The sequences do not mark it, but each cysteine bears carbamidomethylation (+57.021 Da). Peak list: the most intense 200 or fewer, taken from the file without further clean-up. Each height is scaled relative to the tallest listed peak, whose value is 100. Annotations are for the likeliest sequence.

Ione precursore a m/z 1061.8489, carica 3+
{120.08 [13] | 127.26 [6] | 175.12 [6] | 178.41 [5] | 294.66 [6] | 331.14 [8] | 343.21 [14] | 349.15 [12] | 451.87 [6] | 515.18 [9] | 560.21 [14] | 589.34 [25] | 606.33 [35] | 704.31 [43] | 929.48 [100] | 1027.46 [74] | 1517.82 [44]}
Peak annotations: 175.12 y1; 343.21 y3; 704.31 y6; 1027.46 y9; 349.15 b3; 606.33 y6-98; 929.48 y9-98; 1517.82 y14-98; 331.14 b3-18; 560.21 b5-17; 589.34 int(PHQLL); 120.08 immonium F
Proposed peptides:
- NSFNNPAYYVLEGVPHQLLPPEPPS(+79.97)PAR (possible, 60%)
Measured neutral mass: 3182.525 Da

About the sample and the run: The sample comes from Homo sapiens. Peptides were generated by digestion with trypsin. The data come from Q Exactive Plus.